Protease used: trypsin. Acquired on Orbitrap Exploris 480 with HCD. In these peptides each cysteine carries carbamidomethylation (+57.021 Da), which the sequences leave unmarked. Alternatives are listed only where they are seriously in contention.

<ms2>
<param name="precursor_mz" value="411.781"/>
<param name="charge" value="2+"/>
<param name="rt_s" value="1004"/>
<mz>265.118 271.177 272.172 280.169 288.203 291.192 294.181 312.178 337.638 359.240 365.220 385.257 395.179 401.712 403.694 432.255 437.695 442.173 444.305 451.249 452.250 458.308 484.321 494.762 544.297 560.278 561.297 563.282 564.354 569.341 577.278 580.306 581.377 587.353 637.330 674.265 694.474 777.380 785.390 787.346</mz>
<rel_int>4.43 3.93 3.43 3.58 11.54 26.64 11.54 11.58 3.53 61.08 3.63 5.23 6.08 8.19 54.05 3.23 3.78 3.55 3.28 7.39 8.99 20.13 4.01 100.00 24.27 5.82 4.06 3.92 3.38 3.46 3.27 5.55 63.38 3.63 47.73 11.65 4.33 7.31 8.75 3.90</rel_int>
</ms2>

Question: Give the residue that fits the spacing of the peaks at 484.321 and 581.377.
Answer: The gap comes to 97.056. The residue that fits is proline (P), residue mass 97.053.

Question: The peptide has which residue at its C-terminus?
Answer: That is arginine (R).

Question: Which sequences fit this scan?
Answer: KIPVIPR
Posterior probability: 98%

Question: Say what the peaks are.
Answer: {"272.172": "y2", "291.192": "y5^2+", "385.257": "y3", "484.321": "y4", "564.354": "y5-NH3", "581.377": "y5"}
Likely interfering peptide: WGQSAFK (2+, m/z 412.21): y2 294.181, y3 365.220, y4 452.250, y5 580.306, y6 637.330